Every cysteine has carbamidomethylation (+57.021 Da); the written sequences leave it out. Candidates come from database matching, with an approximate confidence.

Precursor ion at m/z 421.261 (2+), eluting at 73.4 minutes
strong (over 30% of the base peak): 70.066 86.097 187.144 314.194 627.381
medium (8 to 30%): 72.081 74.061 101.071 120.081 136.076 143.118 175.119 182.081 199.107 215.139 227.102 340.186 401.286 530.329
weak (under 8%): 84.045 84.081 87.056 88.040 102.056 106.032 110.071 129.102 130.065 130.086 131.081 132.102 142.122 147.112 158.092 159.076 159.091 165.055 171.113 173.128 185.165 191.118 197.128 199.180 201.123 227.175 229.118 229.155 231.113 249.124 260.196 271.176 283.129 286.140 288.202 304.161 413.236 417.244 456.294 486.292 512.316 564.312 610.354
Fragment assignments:
m/z 70.066: immonium P
m/z 74.061: a1
m/z 84.045: immonium E-H2O
m/z 86.097: immonium L/I
m/z 102.056: immonium E
m/z 158.092: y1-NH3
m/z 175.119: y1
m/z 187.144: a2
m/z 197.128: b2-H2O
m/z 199.107: int(PE-CO)
m/z 199.180: int(LI-CO)
m/z 215.139: b2
m/z 227.102: int(PE)
m/z 227.175: int(LI)
m/z 271.176: y2-NH3
m/z 288.202: y2
m/z 314.194: y5++
m/z 340.186: int(LPE)
m/z 401.286: y3
m/z 512.316: y4-H2O
m/z 530.329: y4
m/z 610.354: y5-NH3
m/z 627.381: y5
Best candidate: TLPELIR
Est. probability: 98%
Not ruled out: none
Mods: none; Theoretical neutral mass: 840.5069 Da; Intensity explained: 70%; Bond coverage: 5 of 6; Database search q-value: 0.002; Measured neutral mass: 840.507 Da

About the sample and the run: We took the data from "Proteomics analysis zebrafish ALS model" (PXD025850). The sample was taken from Danio rerio. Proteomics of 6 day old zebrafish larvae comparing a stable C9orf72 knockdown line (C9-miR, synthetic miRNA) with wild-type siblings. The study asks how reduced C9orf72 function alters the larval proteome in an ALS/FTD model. Recorded for this sample: material: whole larvae; time: 6 days post fertilization. Proteins were proteolysed with trypsin. Mass spectrometer used: Q Exactive.